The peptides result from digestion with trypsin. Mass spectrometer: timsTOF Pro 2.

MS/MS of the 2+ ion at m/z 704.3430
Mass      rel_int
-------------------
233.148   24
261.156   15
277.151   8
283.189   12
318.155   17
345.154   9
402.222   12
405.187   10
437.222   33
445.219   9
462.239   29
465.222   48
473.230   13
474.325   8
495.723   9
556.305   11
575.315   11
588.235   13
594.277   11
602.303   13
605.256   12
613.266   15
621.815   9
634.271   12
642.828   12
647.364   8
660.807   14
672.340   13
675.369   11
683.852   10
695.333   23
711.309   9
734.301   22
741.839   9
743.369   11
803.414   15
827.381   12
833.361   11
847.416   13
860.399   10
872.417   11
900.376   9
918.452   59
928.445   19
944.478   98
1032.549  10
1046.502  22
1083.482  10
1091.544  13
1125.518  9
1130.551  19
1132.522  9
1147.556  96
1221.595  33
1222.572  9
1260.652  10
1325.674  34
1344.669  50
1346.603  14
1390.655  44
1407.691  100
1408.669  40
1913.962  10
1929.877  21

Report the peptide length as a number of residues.
The peptide has 11 residues.

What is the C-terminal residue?
K (lysine).

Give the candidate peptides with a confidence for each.
M(ox)LTQDEVLWEK (confidence 99%)

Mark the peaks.
* 1147.556 = y9
* 918.452 = y7
* 462.239 = y3
* 695.333 = precursor-H2O++
* 1046.502 = y8
* 734.301 = b6
* 1130.551 = y9-NH3
* 928.445 = b8-H2O
* 803.414 = y6
* 672.340 = precursor-CH4SO++
* 588.235 = b5-NH3
* 605.256 = b5
* 402.222 = y6++
* 833.361 = b7
* 575.315 = y4
* 1260.652 = y10
* 621.815 = y10-H2O++
* 1132.522 = b9

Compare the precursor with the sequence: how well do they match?
Computed m/z 704.3449, giving -2.6 ppm error.

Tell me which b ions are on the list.
b5, b6, b7 and b9.